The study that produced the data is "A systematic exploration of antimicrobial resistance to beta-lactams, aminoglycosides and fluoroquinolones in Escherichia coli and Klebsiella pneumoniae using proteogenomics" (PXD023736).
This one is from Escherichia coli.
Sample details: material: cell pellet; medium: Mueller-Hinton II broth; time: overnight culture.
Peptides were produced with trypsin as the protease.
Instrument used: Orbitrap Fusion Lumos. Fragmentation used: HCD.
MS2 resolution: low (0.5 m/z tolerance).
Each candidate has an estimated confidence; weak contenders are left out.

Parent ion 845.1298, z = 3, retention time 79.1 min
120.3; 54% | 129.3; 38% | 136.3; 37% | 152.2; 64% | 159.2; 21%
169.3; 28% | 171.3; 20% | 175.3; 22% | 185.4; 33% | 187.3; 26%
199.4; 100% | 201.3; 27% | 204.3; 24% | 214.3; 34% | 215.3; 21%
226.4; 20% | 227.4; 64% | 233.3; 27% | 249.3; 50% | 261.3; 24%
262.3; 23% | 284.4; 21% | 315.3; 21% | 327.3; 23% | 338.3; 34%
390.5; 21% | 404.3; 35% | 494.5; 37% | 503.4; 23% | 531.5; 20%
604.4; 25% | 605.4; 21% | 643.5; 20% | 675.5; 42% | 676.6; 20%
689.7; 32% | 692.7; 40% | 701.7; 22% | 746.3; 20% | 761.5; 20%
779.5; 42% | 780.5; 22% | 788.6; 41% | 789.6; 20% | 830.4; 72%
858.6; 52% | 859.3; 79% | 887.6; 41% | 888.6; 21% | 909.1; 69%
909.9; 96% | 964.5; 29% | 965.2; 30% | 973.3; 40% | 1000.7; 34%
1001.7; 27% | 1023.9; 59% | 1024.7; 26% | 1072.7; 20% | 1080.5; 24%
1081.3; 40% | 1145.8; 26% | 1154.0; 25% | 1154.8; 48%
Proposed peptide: LIFNTQTGPAIVASLIDLGDRYR, high, 99%
Modifications: none
Formula: C114H185N31O34
Share of listed intensity explained: 38%
Bond coverage: 14 of 22
From protein: L-arabinose isomerase (araA, P58538)
Position in protein: 382-404
Protein's organism: Escherichia coli
Residues whose order the peaks leave open: P9-A10, V12-A13, S14-D17, L18-D20
Identified fragments: 120.3 F immonium, 136.3 Y immonium, 175.3 y1, 199.4 a2, 227.4 b2, 338.3 y2, 390.5 y6²⁺, 494.5 y3, 604.4 y10²⁺, 689.7 y12²⁺, 746.3 y13²⁺, 761.5 y6-H2O, 779.5 y6, 780.5 y6 iso1, 830.4 y15²⁺, 858.6 y16²⁺, 909.1 y17²⁺, 973.3 y18²⁺, 1023.9 y19²⁺, 1080.5 y20²⁺